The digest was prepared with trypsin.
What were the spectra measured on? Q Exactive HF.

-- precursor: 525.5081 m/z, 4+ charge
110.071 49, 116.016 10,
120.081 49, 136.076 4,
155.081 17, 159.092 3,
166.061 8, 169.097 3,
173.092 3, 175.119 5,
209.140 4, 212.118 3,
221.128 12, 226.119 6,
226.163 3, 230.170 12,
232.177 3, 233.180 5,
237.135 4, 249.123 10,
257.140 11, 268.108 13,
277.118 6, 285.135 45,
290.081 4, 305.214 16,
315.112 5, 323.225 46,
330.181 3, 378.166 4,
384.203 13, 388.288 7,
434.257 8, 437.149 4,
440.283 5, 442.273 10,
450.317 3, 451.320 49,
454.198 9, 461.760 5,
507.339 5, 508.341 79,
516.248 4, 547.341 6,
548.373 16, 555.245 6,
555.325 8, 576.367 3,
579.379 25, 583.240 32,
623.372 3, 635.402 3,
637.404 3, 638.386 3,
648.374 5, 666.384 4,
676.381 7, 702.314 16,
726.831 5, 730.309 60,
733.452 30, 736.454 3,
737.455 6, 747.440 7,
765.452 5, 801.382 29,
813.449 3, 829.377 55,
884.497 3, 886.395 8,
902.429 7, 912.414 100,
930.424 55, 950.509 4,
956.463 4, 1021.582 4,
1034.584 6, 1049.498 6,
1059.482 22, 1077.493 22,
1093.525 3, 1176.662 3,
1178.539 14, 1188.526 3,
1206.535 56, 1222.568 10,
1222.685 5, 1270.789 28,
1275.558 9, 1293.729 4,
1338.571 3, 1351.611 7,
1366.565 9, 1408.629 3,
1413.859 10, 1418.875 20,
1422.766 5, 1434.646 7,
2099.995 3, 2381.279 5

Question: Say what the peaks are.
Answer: y1 +K(+304.21) = 451.32, y1(2+) = 226.16, y2 +G = 508.34, y3 +A = 579.38, y5 +PG = 733.45, b3 +RC(+57.02)H = 454.20, b4 +E = 583.24, b5 +F = 730.31, b6 +V = 829.38, b7 +T = 930.42, b8 +F = 1077.49, b9 +E = 1206.54, b10 +C(+57.02) = 1366.57, b7-H2O = 912.41, b8-H2O = 1059.48, b9-H2O = 1188.53, a4 = 555.25, a5 = 702.31, a6 = 801.38, a7 = 902.43, a8 = 1049.50, a9 = 1178.54, a10 = 1338.57, PG internal = 155.08, TF-CO internal = 221.13, PGA internal = 226.12, TF internal = 249.12, EF internal = 277.12, EC(+57.02) internal = 290.08, C(+57.02)PG internal = 315.11, TFE internal = 378.17, FEC(+57.02) internal = 437.15, imm. H = 110.07, imm. F = 120.08, cleaved tag = 305.21

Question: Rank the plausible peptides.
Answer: RC(+57.02)HEFVTFEC(+57.02)PGAGK(+304.21)
Probability correct: 0.99